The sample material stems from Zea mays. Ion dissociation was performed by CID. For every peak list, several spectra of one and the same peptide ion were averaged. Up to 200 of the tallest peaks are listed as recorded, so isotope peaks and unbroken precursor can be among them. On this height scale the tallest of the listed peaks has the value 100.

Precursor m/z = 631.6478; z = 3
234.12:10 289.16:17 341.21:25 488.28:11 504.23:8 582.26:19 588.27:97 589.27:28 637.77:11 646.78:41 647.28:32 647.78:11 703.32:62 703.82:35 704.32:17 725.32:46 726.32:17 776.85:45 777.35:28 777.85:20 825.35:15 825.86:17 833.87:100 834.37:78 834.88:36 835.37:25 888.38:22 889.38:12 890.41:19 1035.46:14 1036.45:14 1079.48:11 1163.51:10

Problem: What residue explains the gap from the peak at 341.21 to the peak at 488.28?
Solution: Gap: 147.07 | Match: phenylalanine (F) | Residue mass: 147.07

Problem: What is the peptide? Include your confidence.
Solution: LINFLEQFYHPSN[+0.9840]GGR
Assignment confidence: 0.99
Next best: -

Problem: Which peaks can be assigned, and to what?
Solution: y14++ (833.87); y6 (588.27); y14++ isotope (834.37); y12++ (703.32); y7 (725.32); y13++ (776.85); y11++ (646.78); y14++ 2nd isotope (834.88); y12++ isotope (703.82); y11++ isotope (647.28); y6 isotope (589.27); y13++ isotope (777.35); y14++ 3rd isotope (835.37); b3 (341.21); y8 (888.38); y13++ 2nd isotope (777.85); y15++ (890.41); y10++ (582.26); y3 (289.16); y7 isotope (726.32); y12++ 2nd isotope (704.32); y14-NH3++ isotope (825.86); y14-NH3++ (825.35); y9 (1035.46); y9 isotope (1036.45); y8 isotope (889.38); y11++ 2nd isotope (647.78); b4 (488.28); y11-H2O++ (637.77); y10 (1163.51); internal-NFLE (504.23)

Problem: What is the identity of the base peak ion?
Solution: m/z: 833.87 | Ion: y14++ | Description: the last 14 residues (NFLEQFYHPSNGGR), charge 2+

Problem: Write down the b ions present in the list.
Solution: b3 and b4.

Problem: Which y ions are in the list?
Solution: y3, y6, y7, y8, y9, y10, y11, y12, y13, y14 and y15.

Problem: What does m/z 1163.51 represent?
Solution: The signal at m/z 1163.51 is annotated y10: the last 10 residues (QFYHPSNGGR), charge 1+.